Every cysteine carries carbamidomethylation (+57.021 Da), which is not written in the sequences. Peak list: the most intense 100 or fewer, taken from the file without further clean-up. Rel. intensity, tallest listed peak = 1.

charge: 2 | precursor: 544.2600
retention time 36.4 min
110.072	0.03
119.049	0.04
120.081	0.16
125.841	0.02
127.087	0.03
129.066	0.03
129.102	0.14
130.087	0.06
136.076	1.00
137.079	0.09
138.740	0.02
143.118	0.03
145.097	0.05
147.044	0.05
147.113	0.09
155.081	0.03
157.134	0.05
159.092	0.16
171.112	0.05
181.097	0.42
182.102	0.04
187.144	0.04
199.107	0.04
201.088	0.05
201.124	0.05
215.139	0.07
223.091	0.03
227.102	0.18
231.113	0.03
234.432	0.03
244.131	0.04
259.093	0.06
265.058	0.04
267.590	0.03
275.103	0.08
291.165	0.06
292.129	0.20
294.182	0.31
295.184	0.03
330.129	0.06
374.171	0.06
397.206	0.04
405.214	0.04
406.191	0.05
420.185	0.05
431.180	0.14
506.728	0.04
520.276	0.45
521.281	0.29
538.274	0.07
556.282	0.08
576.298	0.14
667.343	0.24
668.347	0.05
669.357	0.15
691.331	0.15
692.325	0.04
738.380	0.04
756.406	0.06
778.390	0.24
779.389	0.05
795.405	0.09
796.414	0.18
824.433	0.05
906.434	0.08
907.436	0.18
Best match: YQQFPEFK via the M+1 peak [more likely than not] or YQQ[Deamidated]FPEFK [less likely]
Source protein: Heme A synthase COX15 (COX15, Q7KZN9); Residues: 124-131; Protein's organism: Homo sapiens
Labelled peaks, taking the likeliest candidate:
| m/z | ion |
|---|---|
| 120.081 | imm F |
| 129.102 | y1-H2O |
| 130.087 | y1-NH3 |
| 136.076 | imm Y |
| 137.079 | imm Y isotope |
| 147.113 | y1 |
| 199.107 | internal-PE-CO |
| 227.102 | internal-PE |
| 275.103 | b2-NH3 |
| 292.129 | b2 |
| 294.182 | y2 |
| 295.184 | y2 isotope |
| 374.171 | internal-FPE |
| 405.214 | y3-H2O |
| 406.191 | y3-NH3 |
| 420.185 | b3 |
| 520.276 | y4 |
| 521.281 | y4 isotope |
| 667.343 | y5 |
| 668.347 | y5 isotope |
| 795.405 | y6 |
| 796.414 | y6 isotope |
| 906.434 | y7-NH3 |
| 907.436 | y7-NH3 isotope |

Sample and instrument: Sample: Homo sapiens. The proteins underwent trypsin digestion. The technique used to fragment the peptides was HCD.